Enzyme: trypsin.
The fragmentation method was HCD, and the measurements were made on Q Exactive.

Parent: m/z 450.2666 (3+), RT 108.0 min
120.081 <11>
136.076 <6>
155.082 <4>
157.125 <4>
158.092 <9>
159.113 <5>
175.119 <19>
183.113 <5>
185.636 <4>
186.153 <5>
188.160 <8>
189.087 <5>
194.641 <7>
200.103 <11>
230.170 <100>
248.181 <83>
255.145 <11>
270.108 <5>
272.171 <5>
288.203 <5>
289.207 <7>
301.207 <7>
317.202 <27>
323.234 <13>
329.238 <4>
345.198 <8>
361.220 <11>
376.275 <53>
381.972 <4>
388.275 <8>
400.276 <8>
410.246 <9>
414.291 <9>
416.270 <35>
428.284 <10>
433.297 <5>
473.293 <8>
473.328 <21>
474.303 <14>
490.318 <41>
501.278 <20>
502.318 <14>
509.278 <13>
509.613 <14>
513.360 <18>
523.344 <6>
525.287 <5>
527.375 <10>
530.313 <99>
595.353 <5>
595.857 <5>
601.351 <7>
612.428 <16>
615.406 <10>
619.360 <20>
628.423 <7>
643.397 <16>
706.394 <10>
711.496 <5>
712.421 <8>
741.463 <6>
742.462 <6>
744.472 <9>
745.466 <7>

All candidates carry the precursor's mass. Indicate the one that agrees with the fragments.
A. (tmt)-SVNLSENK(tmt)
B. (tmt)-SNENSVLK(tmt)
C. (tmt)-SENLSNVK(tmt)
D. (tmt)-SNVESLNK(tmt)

A
b and y ions with a match: 9 for A, 2 for B, 2 for C and 5 for D.

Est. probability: 0.99
Annotated peaks: 230.170 intact tag, 530.313 b3+, 376.275 y1+, 490.318 y2+, 416.270 b2+, 317.202 b1+, 619.360 y3+, 643.397 b4+, 502.318 a3+, 615.406 a4+, 706.394 y4+, 410.246 y5++, 388.275 a2+, 473.293 y2-NH3+, 712.421 b5-H2O+, 601.351 y3-H2O+, 289.207 a1+
Apparently also in the isolation window: (tmt)-VALVVHPGTAR (3+, m/z 450.28): 175.119 y1+, 400.276 b2+, 501.278 y5+, 513.360 b3+, 612.428 b4+, 711.496 b5+